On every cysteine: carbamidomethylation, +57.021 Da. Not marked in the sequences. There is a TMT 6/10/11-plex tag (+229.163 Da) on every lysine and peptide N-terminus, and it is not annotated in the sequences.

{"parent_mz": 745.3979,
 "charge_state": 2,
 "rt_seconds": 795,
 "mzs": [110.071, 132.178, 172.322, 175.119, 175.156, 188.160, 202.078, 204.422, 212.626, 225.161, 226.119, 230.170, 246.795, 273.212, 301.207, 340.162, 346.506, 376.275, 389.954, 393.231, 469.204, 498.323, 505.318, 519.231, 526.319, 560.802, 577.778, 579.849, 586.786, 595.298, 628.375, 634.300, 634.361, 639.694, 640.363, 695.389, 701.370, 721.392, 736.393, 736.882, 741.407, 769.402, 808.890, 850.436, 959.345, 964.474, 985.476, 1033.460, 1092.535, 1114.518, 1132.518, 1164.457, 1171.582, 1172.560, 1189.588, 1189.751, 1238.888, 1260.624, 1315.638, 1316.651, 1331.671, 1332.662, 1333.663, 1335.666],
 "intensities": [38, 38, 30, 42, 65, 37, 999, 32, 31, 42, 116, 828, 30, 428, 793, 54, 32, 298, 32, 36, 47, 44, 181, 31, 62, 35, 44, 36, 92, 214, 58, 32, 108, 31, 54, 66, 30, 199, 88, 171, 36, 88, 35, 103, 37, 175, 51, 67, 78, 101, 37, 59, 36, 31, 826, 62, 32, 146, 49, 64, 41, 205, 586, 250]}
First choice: APQNESEEK (99%)
PTMs: only the fixed ones | Elemental formula: C57[13C]8H106N14[15N]2O23 | Precursor error: -0.9 ppm | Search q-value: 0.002 | Measured neutral mass: 1488.781 Da | Peptide ends: one end was not made by the enzyme | Residues the ladder does not order: none
Ion assignments: 376.275 (y1); 505.318 (y2); 634.361 (y3); 721.392 (y4); 850.436 (y5); 964.474 (y6); 1092.535 (y7); 1189.588 (y8); 595.298 (y8++); 301.207 (b1); 526.319 (b3); 640.363 (b4); 769.402 (b5); 985.476 (b7); 1114.518 (b8); 1171.582 (y8-H2O); 1172.560 (y8-NH3); 586.786 (y8-NH3++); 273.212 (a1); 498.323 (a3); 741.407 (a5); 736.393 (prec-H2O++); 736.882 (prec-NH3++); 226.119 (internal PQ); 340.162 (internal PQN); 469.204 (internal PQNE); 230.170 (intact tag)

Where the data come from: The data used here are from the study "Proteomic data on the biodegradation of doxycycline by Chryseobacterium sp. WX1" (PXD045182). organism=Chryseobacterium sp. P567. The sample: strain: WX1; material: cells; time: 24 h; medium: doxycycline degradation medium. Protein cleavage by trypsin. The measurements used Orbitrap Exploris 480 as the mass spectrometer and HCD for fragmentation.